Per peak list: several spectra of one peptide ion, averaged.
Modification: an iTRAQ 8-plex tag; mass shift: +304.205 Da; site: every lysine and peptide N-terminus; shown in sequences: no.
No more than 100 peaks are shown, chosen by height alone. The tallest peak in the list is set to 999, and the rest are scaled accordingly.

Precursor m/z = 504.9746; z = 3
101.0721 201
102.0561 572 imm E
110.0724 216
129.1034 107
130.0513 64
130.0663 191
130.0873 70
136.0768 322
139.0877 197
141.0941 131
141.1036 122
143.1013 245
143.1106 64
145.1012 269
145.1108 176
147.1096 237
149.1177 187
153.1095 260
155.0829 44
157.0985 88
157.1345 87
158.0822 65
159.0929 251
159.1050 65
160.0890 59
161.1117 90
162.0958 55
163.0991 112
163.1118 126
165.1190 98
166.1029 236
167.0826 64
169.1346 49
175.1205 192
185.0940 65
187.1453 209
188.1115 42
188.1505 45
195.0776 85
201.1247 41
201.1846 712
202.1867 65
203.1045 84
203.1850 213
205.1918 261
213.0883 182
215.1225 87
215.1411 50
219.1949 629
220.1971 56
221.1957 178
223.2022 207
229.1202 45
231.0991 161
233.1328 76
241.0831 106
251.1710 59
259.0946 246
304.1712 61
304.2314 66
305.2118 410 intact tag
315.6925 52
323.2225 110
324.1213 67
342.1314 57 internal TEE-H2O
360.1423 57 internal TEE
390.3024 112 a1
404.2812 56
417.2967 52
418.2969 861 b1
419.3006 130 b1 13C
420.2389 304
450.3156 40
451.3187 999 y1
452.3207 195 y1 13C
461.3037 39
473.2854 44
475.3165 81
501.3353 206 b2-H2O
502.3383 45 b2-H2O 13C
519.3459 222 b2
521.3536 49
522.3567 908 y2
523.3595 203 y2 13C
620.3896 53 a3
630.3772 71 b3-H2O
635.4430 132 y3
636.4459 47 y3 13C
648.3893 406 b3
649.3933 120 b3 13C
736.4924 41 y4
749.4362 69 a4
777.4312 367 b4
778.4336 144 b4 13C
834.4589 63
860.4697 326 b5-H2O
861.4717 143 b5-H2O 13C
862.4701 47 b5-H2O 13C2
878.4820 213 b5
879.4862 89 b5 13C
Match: ITEETLAK - 99%
PTMs: only the fixed ones
Theoretical neutral mass: 1511.9020 Da
Bond coverage: 7 of 7
Protein match: Glucose-6-phosphate isomerase (pgi, P0A6T1)
Position in protein: 58-65
Taxon: Escherichia coli
Residues the ladder does not order: none

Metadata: Derived from Escherichia coli. The fragments were produced by HCD.